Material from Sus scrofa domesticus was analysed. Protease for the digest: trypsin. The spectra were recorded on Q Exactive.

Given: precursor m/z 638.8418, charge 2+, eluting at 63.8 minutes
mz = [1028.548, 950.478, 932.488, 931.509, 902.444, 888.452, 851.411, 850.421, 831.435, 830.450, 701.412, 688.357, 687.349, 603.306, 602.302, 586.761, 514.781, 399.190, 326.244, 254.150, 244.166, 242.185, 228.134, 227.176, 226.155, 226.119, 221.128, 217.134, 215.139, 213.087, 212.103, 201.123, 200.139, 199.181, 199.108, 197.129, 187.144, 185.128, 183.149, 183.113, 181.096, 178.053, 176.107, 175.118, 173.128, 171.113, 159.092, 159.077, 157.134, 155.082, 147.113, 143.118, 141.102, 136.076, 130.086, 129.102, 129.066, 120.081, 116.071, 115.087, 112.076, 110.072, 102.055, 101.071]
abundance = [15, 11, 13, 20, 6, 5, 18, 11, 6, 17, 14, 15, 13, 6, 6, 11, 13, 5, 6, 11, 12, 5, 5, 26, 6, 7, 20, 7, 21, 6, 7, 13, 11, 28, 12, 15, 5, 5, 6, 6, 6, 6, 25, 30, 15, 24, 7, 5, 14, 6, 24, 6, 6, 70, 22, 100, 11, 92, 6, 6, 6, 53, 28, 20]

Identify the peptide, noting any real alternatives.
FTPTEAIEQLK
Confidence in the match: 0.99

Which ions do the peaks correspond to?
imm. Q	101.071
imm. E	102.055
imm. F	120.081
y1-H2O+	129.102
y1-NH3+	130.086
y1+	147.113
a2+	221.128
y2-H2O+	242.185
y9++	514.781
y6+	701.412
y7+	830.450
y8+	931.509
y9+	1028.548

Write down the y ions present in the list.
y1, y6, y7, y8 and y9.

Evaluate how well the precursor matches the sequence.
Compared with the calculated m/z (638.8428), the error amounts to -1.6 ppm.

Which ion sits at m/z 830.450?
The peak at m/z 830.450 comes from y7+, that is, the last 7 residues (EAIEQLK), charge 1+.

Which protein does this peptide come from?
Complement component C9 (C9, A0A8D1TYD7), residues 243 to 253; it is shared, with other genes numbering 15.